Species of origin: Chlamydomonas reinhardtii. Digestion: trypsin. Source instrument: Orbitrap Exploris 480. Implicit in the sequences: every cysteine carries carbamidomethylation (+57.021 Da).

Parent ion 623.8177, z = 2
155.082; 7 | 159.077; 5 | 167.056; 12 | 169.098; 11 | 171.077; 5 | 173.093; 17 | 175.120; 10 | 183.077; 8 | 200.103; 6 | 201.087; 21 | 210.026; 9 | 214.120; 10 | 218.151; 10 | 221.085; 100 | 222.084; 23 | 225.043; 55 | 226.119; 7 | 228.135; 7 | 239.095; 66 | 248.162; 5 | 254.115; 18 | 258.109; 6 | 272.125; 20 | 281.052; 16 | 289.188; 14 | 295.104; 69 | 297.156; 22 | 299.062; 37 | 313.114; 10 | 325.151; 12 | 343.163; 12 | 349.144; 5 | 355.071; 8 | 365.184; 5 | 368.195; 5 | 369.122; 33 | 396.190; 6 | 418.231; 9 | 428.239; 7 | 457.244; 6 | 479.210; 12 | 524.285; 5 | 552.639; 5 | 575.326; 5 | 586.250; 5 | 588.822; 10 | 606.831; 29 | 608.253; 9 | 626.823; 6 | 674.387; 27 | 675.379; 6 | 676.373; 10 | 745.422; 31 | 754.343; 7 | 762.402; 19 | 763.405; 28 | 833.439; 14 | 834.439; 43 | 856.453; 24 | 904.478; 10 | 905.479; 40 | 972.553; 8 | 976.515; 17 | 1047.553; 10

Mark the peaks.
201.087 [b2], 272.125 [b3], 762.402 [y8], 254.115 [b3-H2O], 173.093 [a2], 289.188 [y3], 833.439 [y9], 343.163 [b4], 325.151 [b4-H2O], 904.478 [y10], 218.151 [y2], 418.231 [y4], 183.077 [b2-H2O], 396.190 [b5-H2O]

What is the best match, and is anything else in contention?
  EAAAAASTGVEAAK - 0.99

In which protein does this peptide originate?
Uncharacterized protein (CHLRE_24g755497v5, A0A2K3CN34), residues 187 to 200.

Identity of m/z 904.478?
Ion: y10. m/z: 904.478. Corresponds to the last 10 residues (AASTGVEAAK), charge 1+.

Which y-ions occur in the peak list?
y2, y3, y4, y8, y9 and y10.

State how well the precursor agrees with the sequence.
Calculated m/z 623.8173 implies an error of +0.6 ppm.